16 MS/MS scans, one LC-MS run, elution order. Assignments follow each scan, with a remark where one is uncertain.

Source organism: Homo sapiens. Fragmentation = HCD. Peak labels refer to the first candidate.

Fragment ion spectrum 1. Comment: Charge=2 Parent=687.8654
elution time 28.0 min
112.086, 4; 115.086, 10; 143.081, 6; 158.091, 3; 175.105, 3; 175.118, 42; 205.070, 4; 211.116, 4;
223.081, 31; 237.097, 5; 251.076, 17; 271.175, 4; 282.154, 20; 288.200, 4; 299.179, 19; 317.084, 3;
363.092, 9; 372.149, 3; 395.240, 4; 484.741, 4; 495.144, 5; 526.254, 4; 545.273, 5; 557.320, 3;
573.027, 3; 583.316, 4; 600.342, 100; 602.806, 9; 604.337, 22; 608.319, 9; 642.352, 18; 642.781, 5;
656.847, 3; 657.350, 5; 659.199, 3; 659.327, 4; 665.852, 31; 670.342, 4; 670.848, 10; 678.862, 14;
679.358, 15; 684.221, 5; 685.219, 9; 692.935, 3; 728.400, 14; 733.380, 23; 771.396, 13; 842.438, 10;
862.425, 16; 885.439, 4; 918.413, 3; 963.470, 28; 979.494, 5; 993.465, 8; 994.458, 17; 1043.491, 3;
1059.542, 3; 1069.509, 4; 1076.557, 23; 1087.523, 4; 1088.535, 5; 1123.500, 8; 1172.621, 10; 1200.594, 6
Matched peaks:
112.09  R-NH3 immonium
143.08  a1
158.09  y1-NH3
175.12  y1
271.18  a2
288.20  y2
484.74  b8-H2O 2+
604.34  y5
642.35  b5
678.86  parent-H2O 2+
679.36  parent-NH3 2+
733.38  y6
771.40  b6
862.43  y7
885.44  b7
963.47  y8
1059.54  y9-NH3
1069.51  b9-H2O
1076.56  y9
1087.52  b9
1088.54  b9 M+1
1200.59  b10
Shortlist:
  [Acetyl]-QKLTEENTTLR, 0.90

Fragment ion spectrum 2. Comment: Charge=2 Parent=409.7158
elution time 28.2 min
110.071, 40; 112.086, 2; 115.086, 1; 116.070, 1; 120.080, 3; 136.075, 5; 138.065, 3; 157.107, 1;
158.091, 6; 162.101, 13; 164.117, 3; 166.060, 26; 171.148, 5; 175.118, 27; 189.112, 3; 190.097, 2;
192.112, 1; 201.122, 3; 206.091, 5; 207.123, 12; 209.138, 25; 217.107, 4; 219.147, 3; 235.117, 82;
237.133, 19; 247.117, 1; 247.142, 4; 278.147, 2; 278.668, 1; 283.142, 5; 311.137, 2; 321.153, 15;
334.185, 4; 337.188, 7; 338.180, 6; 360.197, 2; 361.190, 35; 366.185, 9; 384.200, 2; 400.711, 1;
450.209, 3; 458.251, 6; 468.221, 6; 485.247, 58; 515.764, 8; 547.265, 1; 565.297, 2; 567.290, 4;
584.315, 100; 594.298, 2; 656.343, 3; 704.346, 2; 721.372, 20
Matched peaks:
110.07  H immonium
112.09  R-NH3 immonium
120.08  F immonium
136.08  Y immonium
157.11  y1-H2O
158.09  y1-NH3
175.12  y1
207.12  a2
209.14  internal HV-CO
217.11  b2-H2O
219.15  internal VF-CO
235.12  b2
237.13  internal HV
247.14  internal VF
283.14  internal FY-CO
311.14  internal FY
321.15  y2-NH3
334.19  b3
338.18  y2
361.19  y5 2+
384.20  internal HVF
400.71  parent-H2O 2+
468.22  y3-NH3
485.25  y3
547.27  internal HVFY
567.29  y4-NH3
584.32  y4
704.35  y5-NH3
721.37  y5
Shortlist:
  PHVFYR, 0.99

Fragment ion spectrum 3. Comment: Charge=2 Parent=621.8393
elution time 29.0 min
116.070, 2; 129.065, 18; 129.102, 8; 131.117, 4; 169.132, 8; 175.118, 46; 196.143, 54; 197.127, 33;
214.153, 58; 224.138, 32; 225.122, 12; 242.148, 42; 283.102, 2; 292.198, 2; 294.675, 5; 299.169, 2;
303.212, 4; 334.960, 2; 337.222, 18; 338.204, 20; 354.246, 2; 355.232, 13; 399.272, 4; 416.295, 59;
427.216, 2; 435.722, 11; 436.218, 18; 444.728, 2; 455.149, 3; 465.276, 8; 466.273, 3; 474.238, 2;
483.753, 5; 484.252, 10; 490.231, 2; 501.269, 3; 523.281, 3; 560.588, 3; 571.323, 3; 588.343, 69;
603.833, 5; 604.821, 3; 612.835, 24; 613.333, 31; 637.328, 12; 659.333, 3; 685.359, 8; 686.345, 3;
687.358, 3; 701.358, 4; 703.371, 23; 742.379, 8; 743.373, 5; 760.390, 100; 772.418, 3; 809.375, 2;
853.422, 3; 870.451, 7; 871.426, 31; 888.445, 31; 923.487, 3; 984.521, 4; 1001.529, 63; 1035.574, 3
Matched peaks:
175.12  y1
214.15  a2
224.14  b2-H2O
225.12  b2-NH3
242.15  b2
294.68  y5 2+
299.17  internal LQG
303.21  y2
337.22  b3-H2O
338.20  b3-NH3
355.23  b3
399.27  y3-NH3
416.30  y3
435.72  y8-H2O 2+
436.22  y8-NH3 2+
444.73  y8 2+
465.28  b4-H2O
501.27  y9 2+
523.28  b5-NH3
588.34  y5
612.84  parent-H2O 2+
613.33  parent-NH3 2+
637.33  b6-H2O
685.36  y6-H2O
686.35  y6-NH3
703.37  y6
742.38  y7-H2O
760.39  y7
809.38  b8-H2O
871.43  y8-NH3
888.45  y8
1001.53  y9
Shortlist:
  QILQGN[Deamidated]GDLKR, 0.99

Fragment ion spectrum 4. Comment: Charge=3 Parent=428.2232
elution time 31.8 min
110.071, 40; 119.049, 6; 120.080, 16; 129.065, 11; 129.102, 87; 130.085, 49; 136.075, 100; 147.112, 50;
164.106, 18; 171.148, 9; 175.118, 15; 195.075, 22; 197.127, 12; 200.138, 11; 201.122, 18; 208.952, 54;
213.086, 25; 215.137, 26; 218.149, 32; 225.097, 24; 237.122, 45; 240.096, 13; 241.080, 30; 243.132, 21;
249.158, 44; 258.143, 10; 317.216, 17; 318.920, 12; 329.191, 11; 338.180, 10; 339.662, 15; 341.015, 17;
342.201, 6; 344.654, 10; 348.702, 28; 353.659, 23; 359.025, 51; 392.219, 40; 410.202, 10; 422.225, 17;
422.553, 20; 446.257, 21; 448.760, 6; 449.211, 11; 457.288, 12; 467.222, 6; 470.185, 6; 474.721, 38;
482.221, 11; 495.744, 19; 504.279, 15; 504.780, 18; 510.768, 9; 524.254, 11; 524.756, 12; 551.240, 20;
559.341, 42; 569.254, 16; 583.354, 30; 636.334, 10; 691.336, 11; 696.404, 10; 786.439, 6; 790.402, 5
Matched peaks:
110.07  H immonium
129.10  y1-H2O
130.09  y1-NH3
147.11  y1
200.14  y2-H2O
201.12  y2-NH3
215.14  internal EL-CO
218.15  y2
225.10  internal SH
240.10  b2-H2O
241.08  b2-NH3
243.13  internal EL
317.22  y3
338.18  internal LSH
342.20  internal LEV
348.70  y6 2+
353.66  b6-H2O 2+
392.22  y7 2+
410.20  b7-H2O 2+
446.26  y4
448.76  y8 2+
467.22  internal ELSH
474.72  b8-H2O 2+
482.22  b4-H2O
504.28  y9-H2O 2+
504.78  y9-H2O 2+ M+1
524.25  b9-H2O 2+
524.76  b9-H2O 2+ M+1
559.34  y5
569.25  b5-H2O
696.40  y6
Shortlist:
  QEELSHLEVAK, 0.99

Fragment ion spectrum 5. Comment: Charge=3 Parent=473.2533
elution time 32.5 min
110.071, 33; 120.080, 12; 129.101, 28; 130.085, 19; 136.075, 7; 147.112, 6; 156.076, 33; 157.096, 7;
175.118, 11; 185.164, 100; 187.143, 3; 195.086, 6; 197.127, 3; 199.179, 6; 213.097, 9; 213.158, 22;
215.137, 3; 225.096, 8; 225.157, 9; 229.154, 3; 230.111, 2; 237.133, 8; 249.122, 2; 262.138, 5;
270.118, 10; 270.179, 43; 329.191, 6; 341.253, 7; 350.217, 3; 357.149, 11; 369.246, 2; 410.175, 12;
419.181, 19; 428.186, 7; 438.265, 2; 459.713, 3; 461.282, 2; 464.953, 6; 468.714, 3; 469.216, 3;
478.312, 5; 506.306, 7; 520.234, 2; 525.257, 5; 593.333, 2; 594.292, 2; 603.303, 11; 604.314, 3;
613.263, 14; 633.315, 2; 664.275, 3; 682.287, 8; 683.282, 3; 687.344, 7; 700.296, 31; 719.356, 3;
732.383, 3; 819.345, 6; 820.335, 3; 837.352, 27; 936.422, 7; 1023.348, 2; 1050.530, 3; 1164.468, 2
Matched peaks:
110.07  H immonium
129.10  internal VG-CO
156.08  y1
157.10  internal VG
185.16  a2
195.09  y2-H2O
213.10  y2
213.16  b2
225.10  internal HS
237.13  internal VH
270.12  y3
270.18  b3
341.25  a4
350.22  internal LVH
357.15  y4
369.25  b4
410.18  y5-H2O
419.18  y9 2+
428.19  y5
459.71  y10-H2O 2+
468.71  y10 2+
469.22  y10 2+ M+1
525.26  y11 2+
594.29  y13-H2O 2+
603.30  y13 2+
613.26  y7
682.29  y8-H2O
700.30  y8
819.35  y9-H2O
820.34  y9-NH3
837.35  y9
936.42  y10
Shortlist:
  LVGVLVHSGQASGGH, 0.99

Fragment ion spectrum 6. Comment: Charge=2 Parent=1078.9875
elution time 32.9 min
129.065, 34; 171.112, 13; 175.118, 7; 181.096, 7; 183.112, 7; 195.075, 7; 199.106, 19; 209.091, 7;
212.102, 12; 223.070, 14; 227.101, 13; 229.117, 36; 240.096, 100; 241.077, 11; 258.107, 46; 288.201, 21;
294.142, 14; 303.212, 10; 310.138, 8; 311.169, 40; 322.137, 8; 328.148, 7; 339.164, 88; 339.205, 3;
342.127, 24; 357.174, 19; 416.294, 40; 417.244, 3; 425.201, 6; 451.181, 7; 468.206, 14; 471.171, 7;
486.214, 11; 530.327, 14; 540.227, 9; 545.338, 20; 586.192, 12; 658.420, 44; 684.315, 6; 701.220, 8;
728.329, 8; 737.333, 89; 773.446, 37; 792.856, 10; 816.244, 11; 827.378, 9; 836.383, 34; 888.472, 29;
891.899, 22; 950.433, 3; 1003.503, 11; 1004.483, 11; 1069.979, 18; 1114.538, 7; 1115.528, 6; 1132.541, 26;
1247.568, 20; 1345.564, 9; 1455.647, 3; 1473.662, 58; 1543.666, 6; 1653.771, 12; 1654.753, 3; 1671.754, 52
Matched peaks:
129.07  y2-H2O
240.10  b2-H2O
241.08  b2-NH3
258.11  b2
339.16  b3-H2O
357.17  b3
468.21  b4-H2O
486.21  b4
684.32  b6
728.33  y13-H2O 2+
737.33  y13 2+
827.38  y15-H2O 2+
836.38  y15 2+
891.90  y16-H2O 2+
950.43  y17 2+
1069.98  parent-H2O 2+
1132.54  y10
1247.57  y11
1455.65  y13-H2O
1473.66  y13
1671.75  y15
Shortlist:
  EQVEPTPEDEDDDIELRGA, 0.60

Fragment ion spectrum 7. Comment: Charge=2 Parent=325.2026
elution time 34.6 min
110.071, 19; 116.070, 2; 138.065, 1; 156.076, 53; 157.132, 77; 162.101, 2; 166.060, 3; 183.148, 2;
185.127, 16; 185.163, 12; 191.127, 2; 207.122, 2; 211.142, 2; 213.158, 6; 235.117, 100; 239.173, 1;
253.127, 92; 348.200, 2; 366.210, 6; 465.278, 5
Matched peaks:
110.07  H immonium
138.07  y1-H2O
156.08  y1
157.13  a2
183.15  internal LP-CO
185.13  b2
185.16  internal LV-CO
211.14  internal LP
213.16  internal LV
235.12  y2-H2O
253.13  y2
348.20  y3-H2O
366.21  y3
465.28  y4
Shortlist:
  ALVLPH, 0.95

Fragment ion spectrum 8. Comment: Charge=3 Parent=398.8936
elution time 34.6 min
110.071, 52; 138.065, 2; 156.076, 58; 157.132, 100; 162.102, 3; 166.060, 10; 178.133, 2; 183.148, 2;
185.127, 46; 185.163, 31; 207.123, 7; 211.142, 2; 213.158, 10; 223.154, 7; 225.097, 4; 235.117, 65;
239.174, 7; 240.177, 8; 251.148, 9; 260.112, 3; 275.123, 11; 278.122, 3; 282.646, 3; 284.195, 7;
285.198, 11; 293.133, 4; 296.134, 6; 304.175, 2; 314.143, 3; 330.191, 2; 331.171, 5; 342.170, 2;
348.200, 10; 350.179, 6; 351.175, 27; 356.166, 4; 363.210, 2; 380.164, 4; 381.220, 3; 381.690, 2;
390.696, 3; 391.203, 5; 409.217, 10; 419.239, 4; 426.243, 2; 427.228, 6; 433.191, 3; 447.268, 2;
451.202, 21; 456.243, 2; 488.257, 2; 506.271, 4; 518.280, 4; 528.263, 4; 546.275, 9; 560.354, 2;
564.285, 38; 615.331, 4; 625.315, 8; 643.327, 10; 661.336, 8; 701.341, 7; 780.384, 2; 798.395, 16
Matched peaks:
110.07  H immonium
138.07  y1-H2O
156.08  y1
157.13  a2
183.15  internal LP-CO
185.13  b2
185.16  internal LV-CO
207.12  internal PH-CO
211.14  internal LP
213.16  internal LV
223.15  internal HI-CO
225.10  internal SH
235.12  internal PH
251.15  internal HI
275.12  y2-H2O
278.12  internal ASH-H2O
282.65  y5 2+
284.20  b3
293.13  y2
296.13  internal ASH
342.17  y6-H2O 2+
348.20  internal LPH
351.18  y6 2+
380.16  y3
390.70  y7-H2O 2+
409.22  internal HIAS
419.24  internal PHIA
433.19  y4-H2O
447.27  internal VLPH
451.20  y4
456.24  y8 2+
506.27  internal PHIAS
546.28  y5-H2O
564.29  y5
643.33  internal PHIASH
701.34  y6
780.38  y7-H2O
798.40  y7
Shortlist:
  ALVLPHIASHH, 0.99

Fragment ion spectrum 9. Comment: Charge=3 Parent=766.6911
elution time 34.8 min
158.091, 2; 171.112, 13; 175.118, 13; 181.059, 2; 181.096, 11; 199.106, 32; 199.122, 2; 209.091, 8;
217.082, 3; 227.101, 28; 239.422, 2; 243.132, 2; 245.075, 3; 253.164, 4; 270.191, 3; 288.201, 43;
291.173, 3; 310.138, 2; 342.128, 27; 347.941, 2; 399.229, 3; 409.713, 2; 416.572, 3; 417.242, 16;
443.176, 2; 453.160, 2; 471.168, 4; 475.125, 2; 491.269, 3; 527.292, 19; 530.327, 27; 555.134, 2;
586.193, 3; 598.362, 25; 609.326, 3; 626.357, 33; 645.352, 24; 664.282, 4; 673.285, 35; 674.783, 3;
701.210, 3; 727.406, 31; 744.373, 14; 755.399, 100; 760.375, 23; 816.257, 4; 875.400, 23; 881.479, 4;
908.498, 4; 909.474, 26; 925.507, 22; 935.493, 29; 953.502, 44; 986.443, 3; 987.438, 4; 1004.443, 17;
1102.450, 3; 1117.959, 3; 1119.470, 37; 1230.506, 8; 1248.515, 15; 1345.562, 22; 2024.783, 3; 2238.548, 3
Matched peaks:
158.09  y1-NH3
171.11  internal PT-CO
175.12  y1
181.10  internal PT-H2O
199.11  internal PT
209.09  internal EP-H2O
217.08  internal ED-CO
227.10  internal EP
243.13  internal IE
245.08  internal ED
253.16  b2-NH3
270.19  b2
288.20  y2
342.13  internal PED
399.23  b3
417.24  y3
443.18  internal TPED
471.17  internal PEDE
475.13  internal DEDD
527.29  b4
530.33  y4
586.19  internal PEDED
598.36  a5
609.33  b5-NH3
626.36  b5
645.35  y5
664.28  y11-H2O 2+
673.29  y11 2+
727.41  a6
755.40  b6
760.38  y6
875.40  y7
925.51  a8
935.49  b8-H2O
953.50  b8
986.44  y8-H2O
987.44  y8-H2O M+1
1004.44  y8
1102.45  y9-NH3
1119.47  y9
1230.51  y10-H2O
1248.52  y10
1345.56  y11
Shortlist:
  LREQVEPTPEDEDDDIELR, 0.99

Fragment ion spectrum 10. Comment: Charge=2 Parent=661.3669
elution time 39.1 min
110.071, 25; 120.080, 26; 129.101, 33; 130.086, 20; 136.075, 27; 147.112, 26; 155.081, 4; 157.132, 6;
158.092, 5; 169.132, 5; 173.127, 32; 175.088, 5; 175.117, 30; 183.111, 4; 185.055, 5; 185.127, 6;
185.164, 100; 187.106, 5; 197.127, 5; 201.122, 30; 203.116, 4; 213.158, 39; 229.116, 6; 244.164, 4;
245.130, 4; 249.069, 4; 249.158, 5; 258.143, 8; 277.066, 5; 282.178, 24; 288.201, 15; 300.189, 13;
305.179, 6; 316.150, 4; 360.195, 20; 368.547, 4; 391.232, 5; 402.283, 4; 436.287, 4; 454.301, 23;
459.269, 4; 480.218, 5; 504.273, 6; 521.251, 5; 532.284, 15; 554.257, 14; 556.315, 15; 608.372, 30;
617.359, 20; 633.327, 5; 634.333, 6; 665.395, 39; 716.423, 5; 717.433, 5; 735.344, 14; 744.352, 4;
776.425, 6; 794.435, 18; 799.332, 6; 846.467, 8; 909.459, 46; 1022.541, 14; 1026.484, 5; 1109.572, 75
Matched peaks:
129.10  y1-H2O
130.09  y1-NH3
147.11  y1
155.08  internal GP
173.13  internal SL-CO
183.11  internal SL-H2O
185.16  a2
187.11  internal VS
201.12  internal SL
213.16  b2
229.12  internal LD
282.18  b3-H2O
300.19  b3
316.15  internal SLD
436.29  y4-H2O
454.30  y4
608.37  y6
665.40  y7
776.43  y8-H2O
794.44  y8
909.46  y9
1022.54  y10
1109.57  y11
Shortlist:
  LVSLDEGPGPPIK, 0.99

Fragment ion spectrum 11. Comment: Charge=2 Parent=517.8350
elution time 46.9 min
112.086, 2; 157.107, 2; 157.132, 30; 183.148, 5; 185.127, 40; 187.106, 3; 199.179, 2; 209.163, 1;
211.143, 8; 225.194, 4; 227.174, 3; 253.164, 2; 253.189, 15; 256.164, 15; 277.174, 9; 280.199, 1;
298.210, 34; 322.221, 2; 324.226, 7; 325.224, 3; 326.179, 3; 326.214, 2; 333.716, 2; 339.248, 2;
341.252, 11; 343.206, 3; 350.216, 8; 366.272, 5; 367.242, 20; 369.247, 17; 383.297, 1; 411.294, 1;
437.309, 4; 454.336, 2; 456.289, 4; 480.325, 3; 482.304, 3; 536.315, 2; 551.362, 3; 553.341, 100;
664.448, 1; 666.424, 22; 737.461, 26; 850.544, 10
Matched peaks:
112.09  R-NH3 immonium
157.13  a2
183.15  internal LP-CO
185.13  b2
187.11  y2
199.18  internal LL-CO
211.14  internal LP
227.17  internal LL
277.17  y5 2+
280.20  b3-H2O
298.21  b3
324.23  internal LPI
326.18  y3-NH3
333.72  y6 2+
341.25  a4
343.21  y3
367.24  internal PIR
369.25  b4
411.29  internal LLAL
456.29  y4
480.33  internal LPIR
536.32  y5-NH3
553.34  y5
666.42  y6
737.46  y7
850.54  y8
Shortlist:
  ALLALPIRPA, 0.99

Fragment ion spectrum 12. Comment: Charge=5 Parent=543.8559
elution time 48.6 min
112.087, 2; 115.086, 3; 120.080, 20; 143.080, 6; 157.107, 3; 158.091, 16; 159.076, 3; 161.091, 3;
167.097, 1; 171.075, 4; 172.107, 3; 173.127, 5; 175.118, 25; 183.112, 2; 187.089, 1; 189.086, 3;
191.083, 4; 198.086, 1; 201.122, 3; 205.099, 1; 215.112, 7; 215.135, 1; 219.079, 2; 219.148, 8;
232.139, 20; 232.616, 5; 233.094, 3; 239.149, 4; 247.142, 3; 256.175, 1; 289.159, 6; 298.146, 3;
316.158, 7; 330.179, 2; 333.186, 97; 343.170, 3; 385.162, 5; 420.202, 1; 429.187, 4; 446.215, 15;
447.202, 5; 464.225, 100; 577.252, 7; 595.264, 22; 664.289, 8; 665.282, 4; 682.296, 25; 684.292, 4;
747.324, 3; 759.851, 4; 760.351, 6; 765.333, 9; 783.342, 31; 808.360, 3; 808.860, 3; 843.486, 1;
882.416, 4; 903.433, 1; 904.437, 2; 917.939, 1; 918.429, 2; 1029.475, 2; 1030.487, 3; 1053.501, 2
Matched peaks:
112.09  R-NH3 immonium
157.11  y1-H2O
158.09  y1-NH3
159.08  internal TG
161.09  internal TS-CO
167.10  y3 2+
171.08  internal TS-H2O
173.13  internal IS-CO
175.12  y1
183.11  internal IS-H2O
189.09  internal TS
191.08  internal SM-CO
201.12  internal IS
205.10  internal MT-CO
215.11  y2-NH3
219.08  internal SM
232.14  y2
232.62  y4 2+
233.09  internal MT
316.16  y3-NH3
333.19  y3
446.22  y4-H2O
447.20  y4-NH3
464.23  y4
577.25  b9 2+
595.26  y5
664.29  y6-H2O
682.30  y6
765.33  y7-H2O
783.34  y7
Shortlist:
  [Carbamyl]-MSC[Carbamidomethyl]DRYLAISYPLRYTSMMTGR, 0.90

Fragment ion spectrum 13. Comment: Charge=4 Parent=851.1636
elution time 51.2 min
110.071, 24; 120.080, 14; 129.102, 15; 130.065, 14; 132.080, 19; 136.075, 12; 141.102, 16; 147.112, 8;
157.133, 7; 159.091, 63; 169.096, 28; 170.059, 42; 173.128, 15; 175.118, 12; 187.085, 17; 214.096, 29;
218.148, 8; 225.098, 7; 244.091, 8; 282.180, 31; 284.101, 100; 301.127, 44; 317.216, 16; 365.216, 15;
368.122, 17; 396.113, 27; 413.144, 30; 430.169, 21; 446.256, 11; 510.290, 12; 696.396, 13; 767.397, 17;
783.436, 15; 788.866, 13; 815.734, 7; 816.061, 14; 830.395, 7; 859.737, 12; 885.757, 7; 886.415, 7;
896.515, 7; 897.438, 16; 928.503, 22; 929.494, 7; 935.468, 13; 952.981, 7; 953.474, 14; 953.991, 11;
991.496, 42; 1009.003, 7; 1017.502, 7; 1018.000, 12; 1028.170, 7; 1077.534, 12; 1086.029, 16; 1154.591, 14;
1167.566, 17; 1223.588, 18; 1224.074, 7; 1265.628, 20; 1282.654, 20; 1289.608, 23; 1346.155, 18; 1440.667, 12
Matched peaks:
110.07  H immonium
129.10  y1-H2O
136.08  Y immonium
141.10  internal PA-CO
147.11  y1
159.09  W immonium
169.10  internal PA
218.15  y2
225.10  internal SH
244.09  internal NE
282.18  internal PAL
284.10  b2-NH3
301.13  b2
317.22  y3
413.14  b3-NH3
430.17  b3
446.26  y4
510.29  internal PALID
696.40  y6
783.44  y7
859.74  y22 3+
896.52  y8
897.44  y23 3+
952.98  y17 2+
1009.00  y18-NH3 2+
1017.50  y18 2+
1018.00  y18 2+ M+1
1086.03  y19 2+
1154.59  y10
1167.57  y20 2+
1265.63  y11-NH3
1282.65  y11
Shortlist:
  WNEPALIDQYHEGLSDHIQEELSHLEVAK with an M+1 precursor, 0.90

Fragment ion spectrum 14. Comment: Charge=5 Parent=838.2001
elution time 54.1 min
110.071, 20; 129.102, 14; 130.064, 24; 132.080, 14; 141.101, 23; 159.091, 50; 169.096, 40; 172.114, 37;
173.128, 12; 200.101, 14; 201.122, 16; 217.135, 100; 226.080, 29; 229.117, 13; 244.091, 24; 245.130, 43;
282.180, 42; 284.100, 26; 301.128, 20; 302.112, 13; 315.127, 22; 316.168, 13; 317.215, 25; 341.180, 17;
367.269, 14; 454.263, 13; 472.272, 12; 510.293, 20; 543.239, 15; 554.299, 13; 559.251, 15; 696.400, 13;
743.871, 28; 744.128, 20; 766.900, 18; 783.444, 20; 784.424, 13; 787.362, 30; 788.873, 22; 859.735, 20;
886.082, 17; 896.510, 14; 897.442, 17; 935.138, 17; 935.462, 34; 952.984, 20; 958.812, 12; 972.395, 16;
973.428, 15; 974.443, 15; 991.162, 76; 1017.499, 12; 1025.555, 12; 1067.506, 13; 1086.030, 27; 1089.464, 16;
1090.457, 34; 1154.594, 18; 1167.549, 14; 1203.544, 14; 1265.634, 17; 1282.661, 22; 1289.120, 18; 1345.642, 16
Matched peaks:
110.07  H immonium
129.10  y1-H2O
141.10  internal PA-CO
159.09  W immonium
169.10  internal PA
200.10  internal AQ
201.12  y2-NH3
217.14  a2
229.12  internal DL
244.09  internal QD
245.13  b2
282.18  internal PAL
301.13  internal WN
302.11  internal DW
315.13  internal AQD
316.17  b3
317.22  y3
559.25  b5
696.40  y6
766.90  y13 2+
783.44  y7
787.36  b7
859.74  y22 3+
896.51  y8
897.44  y23 3+
935.14  y24 3+
952.98  y17 2+
958.81  y25 3+
973.43  b8
991.16  y26 3+
1017.50  y18 2+
1025.56  y9
1086.03  y19 2+
1154.59  y10
1167.55  y20 2+
1265.63  y11-NH3
1282.66  y11
1289.12  y22 2+
1345.64  y23 2+
Shortlist:
  MIAQDLDWNEPALIDQYHEGLSDHIQEELSHLEVAK, 0.99

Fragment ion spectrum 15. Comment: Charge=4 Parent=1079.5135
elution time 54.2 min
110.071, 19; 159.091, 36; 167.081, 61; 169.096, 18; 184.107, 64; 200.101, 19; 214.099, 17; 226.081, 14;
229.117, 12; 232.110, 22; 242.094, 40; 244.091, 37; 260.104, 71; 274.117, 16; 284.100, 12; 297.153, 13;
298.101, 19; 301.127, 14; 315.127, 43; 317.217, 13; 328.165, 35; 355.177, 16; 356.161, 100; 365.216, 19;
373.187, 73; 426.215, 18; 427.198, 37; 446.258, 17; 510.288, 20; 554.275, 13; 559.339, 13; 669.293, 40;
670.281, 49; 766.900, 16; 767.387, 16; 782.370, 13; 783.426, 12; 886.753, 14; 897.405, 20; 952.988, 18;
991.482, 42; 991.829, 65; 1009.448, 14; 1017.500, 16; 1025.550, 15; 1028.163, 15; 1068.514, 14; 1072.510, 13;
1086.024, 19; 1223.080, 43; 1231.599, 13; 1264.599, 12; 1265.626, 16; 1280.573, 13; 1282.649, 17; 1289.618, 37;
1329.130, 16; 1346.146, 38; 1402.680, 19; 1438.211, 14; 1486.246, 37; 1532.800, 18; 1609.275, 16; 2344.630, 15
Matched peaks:
110.07  H immonium
159.09  W immonium
169.10  internal PA
200.10  internal AQ
229.12  internal DL
232.11  a2
242.09  b2-H2O
244.09  internal QD
260.10  b2
301.13  internal WN
315.13  internal AQD
317.22  y3
355.18  b3-H2O
356.16  b3-NH3
373.19  b3
426.22  b4-H2O
427.20  b4-NH3
446.26  y4
510.29  internal PALID
554.28  b5-H2O
559.34  y5
669.29  b6-H2O
670.28  b6-NH3
766.90  y13 2+
782.37  b7-H2O
783.43  y7
897.41  b8-H2O
952.99  y17 2+
1017.50  y18 2+
1025.55  y9
1086.02  y19 2+
1223.08  y21-NH3 2+
1231.60  y21 2+
1265.63  y11-NH3
1280.57  y22-NH3 2+
1282.65  y11
1486.25  y26 2+
1532.80  y13
Shortlist:
  QMIAQDLDWNEPALIDQYHEGLSDHIQEELSHLEVAK, 0.90

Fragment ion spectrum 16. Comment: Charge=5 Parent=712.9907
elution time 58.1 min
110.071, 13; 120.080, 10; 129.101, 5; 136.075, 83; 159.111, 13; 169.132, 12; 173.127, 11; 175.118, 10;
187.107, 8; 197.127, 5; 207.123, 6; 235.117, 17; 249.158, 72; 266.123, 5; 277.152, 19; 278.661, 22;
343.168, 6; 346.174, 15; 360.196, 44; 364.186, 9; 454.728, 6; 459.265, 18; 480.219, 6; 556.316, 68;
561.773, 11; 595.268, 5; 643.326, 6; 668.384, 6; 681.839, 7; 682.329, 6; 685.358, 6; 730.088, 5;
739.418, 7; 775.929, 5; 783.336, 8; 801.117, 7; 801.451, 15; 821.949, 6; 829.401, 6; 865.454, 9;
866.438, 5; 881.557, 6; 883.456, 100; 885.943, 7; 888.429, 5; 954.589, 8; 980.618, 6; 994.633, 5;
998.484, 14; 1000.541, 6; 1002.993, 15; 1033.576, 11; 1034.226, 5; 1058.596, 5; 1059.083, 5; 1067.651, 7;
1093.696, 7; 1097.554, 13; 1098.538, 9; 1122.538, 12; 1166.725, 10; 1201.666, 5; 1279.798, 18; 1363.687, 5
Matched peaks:
110.07  H immonium
169.13  internal PV-CO
175.12  y1
197.13  internal PV
207.12  internal PH-CO
235.12  internal PH
266.12  internal HQ
278.66  y6 2+
343.17  y4-NH3
360.20  y4
459.27  y5
480.22  internal HQVD
556.32  y6
643.33  internal PHIASH
681.84  y13 2+
685.36  y7
829.40  y16 2+
865.45  y9-H2O
866.44  y9-NH3
883.46  y9
885.94  y17 2+
998.48  y10
1002.99  y19 2+
1097.55  y11
Shortlist:
  [Carbamyl]-AARKPRSPPRALVLPHIASHHQVDPTEPVGGAR, 0.90